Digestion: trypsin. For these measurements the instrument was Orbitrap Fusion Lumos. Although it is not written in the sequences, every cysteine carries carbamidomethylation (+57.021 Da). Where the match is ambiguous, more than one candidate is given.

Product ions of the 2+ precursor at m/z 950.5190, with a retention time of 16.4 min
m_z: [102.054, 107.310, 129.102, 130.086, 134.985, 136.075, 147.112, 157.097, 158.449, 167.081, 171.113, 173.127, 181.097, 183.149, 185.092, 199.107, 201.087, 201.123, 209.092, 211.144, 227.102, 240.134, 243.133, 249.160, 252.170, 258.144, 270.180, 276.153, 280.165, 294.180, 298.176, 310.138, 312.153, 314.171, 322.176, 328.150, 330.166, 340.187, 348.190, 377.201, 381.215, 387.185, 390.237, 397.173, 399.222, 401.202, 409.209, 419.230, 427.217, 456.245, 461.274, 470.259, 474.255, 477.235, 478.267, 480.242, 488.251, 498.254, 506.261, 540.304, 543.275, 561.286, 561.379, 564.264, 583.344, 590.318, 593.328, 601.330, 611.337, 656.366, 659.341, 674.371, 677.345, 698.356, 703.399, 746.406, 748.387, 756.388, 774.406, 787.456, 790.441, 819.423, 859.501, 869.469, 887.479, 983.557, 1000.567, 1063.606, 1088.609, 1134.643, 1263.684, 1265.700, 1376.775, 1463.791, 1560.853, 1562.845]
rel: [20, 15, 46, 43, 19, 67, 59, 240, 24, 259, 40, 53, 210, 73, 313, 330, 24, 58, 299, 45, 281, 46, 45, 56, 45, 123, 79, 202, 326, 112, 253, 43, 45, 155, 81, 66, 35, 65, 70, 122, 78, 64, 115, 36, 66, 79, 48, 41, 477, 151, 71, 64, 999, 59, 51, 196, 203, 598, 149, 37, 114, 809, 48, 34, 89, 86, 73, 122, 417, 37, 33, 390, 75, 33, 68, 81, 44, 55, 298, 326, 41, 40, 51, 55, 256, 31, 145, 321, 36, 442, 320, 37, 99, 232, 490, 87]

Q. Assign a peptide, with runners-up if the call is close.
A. EPIPSLEAIYLLSPTEK - 0.99

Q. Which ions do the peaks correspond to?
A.
147.112  y1
276.153  y2
377.201  y3
474.255  y4
561.286  y5
674.371  y6
787.456  y7
1063.606  y9
1134.643  y10
1263.684  y11
1376.775  y12
1463.791  y13
1560.853  y14
227.102  b2
340.187  b3
129.102  y1-18
130.086  y1-17
258.144  y2-18
456.245  y4-18
543.275  y5-18
656.366  y6-18
209.092  b2-18
322.176  b3-18
419.230  b4-18
506.261  b5-18
748.387  b7-18
819.423  b8-18
102.054  a1
199.107  a2
157.097  PS-28 internal
167.081  PS-18 internal
173.127  SL-28 internal
183.149  PI-28 internal
185.092  PS internal
201.087  EA internal
201.123  SL internal
211.144  PI internal
243.133  LE internal
280.165  IPS-18 internal
298.176  IPS internal
310.138  PTE-18 internal
312.153  SLE-18 internal
314.171  LEA internal
328.150  PTE internal
330.166  SLE internal
348.190  AIY internal
390.237  IYL internal
399.222  LSPT internal
401.202  SLEA internal
427.217  PSLE internal
461.274  AIYL internal
477.235  EAIY internal
498.254  PSLEA internal
611.337  PSLEAI internal
136.075  Imm-Y